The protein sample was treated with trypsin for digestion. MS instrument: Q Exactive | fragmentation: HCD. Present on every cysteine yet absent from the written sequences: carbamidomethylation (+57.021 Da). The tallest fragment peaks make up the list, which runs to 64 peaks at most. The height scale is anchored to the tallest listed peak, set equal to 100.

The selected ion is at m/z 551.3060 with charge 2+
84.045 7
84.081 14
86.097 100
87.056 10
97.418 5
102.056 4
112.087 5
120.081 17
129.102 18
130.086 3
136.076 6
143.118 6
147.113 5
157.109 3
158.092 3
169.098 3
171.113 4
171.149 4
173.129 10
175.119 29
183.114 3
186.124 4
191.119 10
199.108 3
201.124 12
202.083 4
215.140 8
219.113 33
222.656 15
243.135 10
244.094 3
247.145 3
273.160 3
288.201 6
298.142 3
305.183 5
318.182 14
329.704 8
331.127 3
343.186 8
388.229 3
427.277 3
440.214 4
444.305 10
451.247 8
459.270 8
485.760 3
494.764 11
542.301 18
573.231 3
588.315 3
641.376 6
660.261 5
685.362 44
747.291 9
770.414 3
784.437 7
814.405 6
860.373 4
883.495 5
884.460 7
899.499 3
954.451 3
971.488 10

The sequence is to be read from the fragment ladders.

Precursor record: m/z 551.3060 | charge 2+ | neutral mass 1100.597 Da.

Start at 19.018 (water plus a proton) and follow the y series from the C-terminus:
y1 175.119: +156.101 = R
y 388.229: +213.110 = possibly G + R, or N + V (order not shown)
y 459.270: +71.041 = A
y 588.315: +129.045 = E
y 685.362: +97.047 = P
y 784.437: +99.075 = V
y 883.495: +99.058 = V
Last y ion to MH+: 218.11 = possibly A + F (order not shown)

b series | from N-terminus | start H+ (1.007):
b2 219.113: +218.106 = possibly A + F (order not shown)
b3 318.182: +99.069 = V

From these steps alone: <218.106>VVPEA<213.110>R.

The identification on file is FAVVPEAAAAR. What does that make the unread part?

The gap of 218.106 is FA, calculated 218.106.
The gap of 213.110 is AAA, calculated 213.111.
Peptide mass: 1100.598 Da (calculated).

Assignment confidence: almost certain
Peak assignments: 175.119 y1; 388.229 y4; 459.270 y5; 588.315 y6; 685.362 y7; 343.186 y7^2+; 784.437 y8; 883.495 y9; 219.113 b2; 318.182 b3; 157.109 y1-H2O; 158.092 y1-NH3; 191.119 a2; 542.301 precursor-H2O^2+; 298.142 internal-PEA; 440.214 internal-PEAAA; 84.045 immonium E-H2O; 102.056 immonium E; 112.087 immonium R-NH3; 120.081 immonium F